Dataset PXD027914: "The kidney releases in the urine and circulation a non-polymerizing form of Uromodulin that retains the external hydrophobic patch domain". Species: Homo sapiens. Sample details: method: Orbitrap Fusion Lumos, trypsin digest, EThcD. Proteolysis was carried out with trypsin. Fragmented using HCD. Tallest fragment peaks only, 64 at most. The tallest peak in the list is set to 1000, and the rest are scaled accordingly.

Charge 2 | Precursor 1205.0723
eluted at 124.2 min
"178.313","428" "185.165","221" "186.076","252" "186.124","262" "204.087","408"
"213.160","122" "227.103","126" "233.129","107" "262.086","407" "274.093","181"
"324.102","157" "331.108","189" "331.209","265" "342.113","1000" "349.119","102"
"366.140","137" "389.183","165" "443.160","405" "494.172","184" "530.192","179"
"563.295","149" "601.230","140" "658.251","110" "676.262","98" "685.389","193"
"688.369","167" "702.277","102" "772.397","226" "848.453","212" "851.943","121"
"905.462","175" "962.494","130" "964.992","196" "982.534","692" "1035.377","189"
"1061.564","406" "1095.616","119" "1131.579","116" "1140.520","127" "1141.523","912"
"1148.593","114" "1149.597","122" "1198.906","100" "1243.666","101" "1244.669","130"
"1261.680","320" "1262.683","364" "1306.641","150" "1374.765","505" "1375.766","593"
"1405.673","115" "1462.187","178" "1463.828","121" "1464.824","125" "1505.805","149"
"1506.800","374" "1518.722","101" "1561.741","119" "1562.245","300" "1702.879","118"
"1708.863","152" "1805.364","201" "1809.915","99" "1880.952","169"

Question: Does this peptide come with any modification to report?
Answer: Yes. Modification(s): carbamidomethylation on C21.

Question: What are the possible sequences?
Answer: STGKPTLYNVSLIMSDTASTC(+57.02)Y, probability 0.99

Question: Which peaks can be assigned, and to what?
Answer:
m/z 342.11: y2+
m/z 1375.77: b13+ iso1
m/z 1374.77: b13+
m/z 1061.56: b10+
m/z 443.16: y3+
m/z 1262.68: b12+ iso1
m/z 1261.68: b12+
m/z 848.45: b8+
m/z 685.39: b7+
m/z 1035.38: y9+
m/z 331.11: internal-STC(+57.02)-H2O
m/z 530.19: y4+
m/z 688.37: internal-PTLYNV
m/z 324.10: y2-H2O+
m/z 1505.81: b14+
m/z 601.23: y5+
m/z 962.49: b9+
m/z 1244.67: b12-H2O+ iso1
m/z 1149.60: b11+ iso1
m/z 1131.58: b11-NH3+
m/z 1148.59: b11+
m/z 702.28: y6+
m/z 349.12: internal-STC(+57.02)
m/z 1243.67: b12-H2O+

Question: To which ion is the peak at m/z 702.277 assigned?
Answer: You are looking at y6+ at m/z 702.277, which corresponds to the last 6 residues (TASTCY), charge 1+.